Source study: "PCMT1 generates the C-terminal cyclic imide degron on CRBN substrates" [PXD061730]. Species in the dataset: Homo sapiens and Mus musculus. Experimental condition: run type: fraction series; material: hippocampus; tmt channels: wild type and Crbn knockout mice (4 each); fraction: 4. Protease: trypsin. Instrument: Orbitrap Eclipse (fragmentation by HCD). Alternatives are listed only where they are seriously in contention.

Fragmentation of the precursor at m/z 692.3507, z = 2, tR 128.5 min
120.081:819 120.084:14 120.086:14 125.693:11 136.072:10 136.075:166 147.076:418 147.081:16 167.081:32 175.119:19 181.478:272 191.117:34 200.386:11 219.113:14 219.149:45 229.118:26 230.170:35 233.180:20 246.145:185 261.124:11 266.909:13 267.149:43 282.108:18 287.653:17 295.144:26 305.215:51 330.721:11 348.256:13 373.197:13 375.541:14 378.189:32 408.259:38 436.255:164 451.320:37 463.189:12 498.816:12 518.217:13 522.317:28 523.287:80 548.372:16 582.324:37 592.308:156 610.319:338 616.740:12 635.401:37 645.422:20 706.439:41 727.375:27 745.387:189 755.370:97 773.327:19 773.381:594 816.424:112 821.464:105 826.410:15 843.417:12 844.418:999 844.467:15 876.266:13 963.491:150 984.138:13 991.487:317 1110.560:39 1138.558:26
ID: (tmtpro)-MSSYAFFVQ (prob. 99%)
PTMs: a TMTpro tag on the N-terminus; Share of listed intensity explained: 83%; Bonds covered: 8 of 8; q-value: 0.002; Precursor neutral mass: 1382.687 Da
Ion assignments: 147.076 is y1 | 246.145 is y2 | 436.255 is b1 | 523.287 is b2 | 610.319 is b3 | 773.381 is b4 | 844.418 is b5 | 991.487 is b6 | 1138.558 is b7 | 229.118 is y2-17 | 592.308 is b3-18 | 755.370 is b4-18 | 826.410 is b5-18 | 408.259 is a1 | 582.324 is a3 | 745.387 is a4 | 816.424 is a5 | 963.491 is a6 | 1110.560 is a7 | 191.117 is internal AF-28 | 219.113 is internal AF | 267.149 is internal FF-28 | 295.144 is internal FF | 120.081 is Imm-F | 136.075 is Imm-Y | 305.215 is intact tag